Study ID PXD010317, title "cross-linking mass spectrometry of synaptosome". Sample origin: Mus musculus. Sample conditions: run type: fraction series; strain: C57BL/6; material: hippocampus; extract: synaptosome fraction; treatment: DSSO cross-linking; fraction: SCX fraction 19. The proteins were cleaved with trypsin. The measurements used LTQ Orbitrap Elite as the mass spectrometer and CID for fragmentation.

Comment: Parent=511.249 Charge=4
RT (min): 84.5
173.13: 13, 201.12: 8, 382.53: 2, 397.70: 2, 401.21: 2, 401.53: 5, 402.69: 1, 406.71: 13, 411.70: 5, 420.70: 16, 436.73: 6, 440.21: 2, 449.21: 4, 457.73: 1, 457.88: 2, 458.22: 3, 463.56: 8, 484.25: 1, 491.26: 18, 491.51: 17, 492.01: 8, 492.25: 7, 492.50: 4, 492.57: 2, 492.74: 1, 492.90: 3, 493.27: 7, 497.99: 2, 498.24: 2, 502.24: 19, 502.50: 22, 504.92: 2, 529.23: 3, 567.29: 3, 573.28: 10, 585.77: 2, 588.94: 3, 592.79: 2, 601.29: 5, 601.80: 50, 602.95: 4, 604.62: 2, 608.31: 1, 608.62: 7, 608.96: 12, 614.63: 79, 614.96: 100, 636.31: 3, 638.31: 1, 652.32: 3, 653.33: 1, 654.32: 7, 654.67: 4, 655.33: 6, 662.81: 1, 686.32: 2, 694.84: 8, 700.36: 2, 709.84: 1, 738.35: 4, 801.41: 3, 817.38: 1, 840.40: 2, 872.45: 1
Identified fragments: 601.29 (y5), 700.36 (y6), 801.41 (y7), 401.21 (y7++), 872.45 (y8), 436.73 (y8++), 493.27 (y9++), 573.28 (y10++), 382.53 (y10+++), 601.80 (y11++), 401.53 (y11+++), 694.84 (y12++), 463.56 (y12+++), 738.35 (y13++), 492.57 (y13+++), 817.38 (y15++), 614.63 (y17+++), 652.32 (y18+++), 201.12 (b2), 567.29 (b6), 654.32 (b7), 840.40 (b8), 420.70 (b8++), 449.21 (b9++), 529.23 (b10++), 585.77 (b11++), 592.79 (y11-H2O++), 686.32 (y12-NH3++), 636.31 (b7-H2O), 411.70 (b8-H2O++), 440.21 (b9-H2O++), 662.81 (b13-H2O++), 173.13 (a2), 492.90 (y13+++ isotope), 614.96 (y17+++ isotope)
Peptide: SLAHASSWGC(cam)LATVSTHEK [firm, 99%]
PTMs: carbamidomethylation on C10
Elemental formula: C87H136N26O29S
Neutral mass: 2040.967 Da